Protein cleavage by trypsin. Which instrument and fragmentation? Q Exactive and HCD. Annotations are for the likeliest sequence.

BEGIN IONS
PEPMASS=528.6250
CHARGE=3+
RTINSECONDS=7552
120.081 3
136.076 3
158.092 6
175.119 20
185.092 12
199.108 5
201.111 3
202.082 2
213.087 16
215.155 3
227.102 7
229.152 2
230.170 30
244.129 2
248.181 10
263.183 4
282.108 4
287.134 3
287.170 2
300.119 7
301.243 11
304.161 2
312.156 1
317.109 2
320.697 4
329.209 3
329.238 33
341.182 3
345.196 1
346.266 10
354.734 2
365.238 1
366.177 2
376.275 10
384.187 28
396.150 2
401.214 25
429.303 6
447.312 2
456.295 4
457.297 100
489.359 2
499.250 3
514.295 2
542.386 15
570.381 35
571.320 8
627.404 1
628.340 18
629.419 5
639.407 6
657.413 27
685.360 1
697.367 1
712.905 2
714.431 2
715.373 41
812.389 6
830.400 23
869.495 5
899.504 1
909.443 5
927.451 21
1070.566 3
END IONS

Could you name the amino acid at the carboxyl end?
Arginine [R].

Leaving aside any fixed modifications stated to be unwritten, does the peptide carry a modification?
Yes, the peptide is modified: a TMT 6/10/11-plex tag on the N-terminus.

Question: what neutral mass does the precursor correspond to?
The m/z less the proton mass (1.00728), all multiplied by 3, is 1582.853 Da.

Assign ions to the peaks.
{"b(2)": 457.297, "y(7)": 715.373, "b(3)": 570.381, "b(1)": 329.238, "cleaved tag": 230.170, "y(3)-17": 384.187, "b(4)": 657.413, "y(3)": 401.214, "y(8)": 830.400, "y(9)": 927.451, "y(1)": 175.119, "y(6)": 628.340, "internal-PD": 213.087, "a(3)": 542.386, "internal-SP": 185.092, "a(1)": 301.243, "y(5)": 571.320, "internal-SPD": 300.119, "internal-PE": 227.102, "a(2)": 429.303, "y(8)-18": 812.389, "y(1)-17": 158.092, "b(4)-18": 639.407, "a(4)": 629.419, "y(9)-18": 909.443, "internal-PE-28": 199.108, "b(6)": 869.495, "internal-SPD-18": 282.108, "y(3)^2": 201.111, "b(9)": 1070.566, "y(2)-17": 287.134, "y(4)": 514.295, "internal-SGG": 202.082, "y(2)": 304.161, "internal-DSGG": 317.109, "y(7)-18": 697.367}

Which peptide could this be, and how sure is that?
[+229.1629]-VQISPDSGGLPER [99%]

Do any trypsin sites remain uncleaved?
No, none.

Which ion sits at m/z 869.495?
Peak at m/z 869.495, assigned b(6): the first 6 residues (VQISPD), charge 1+.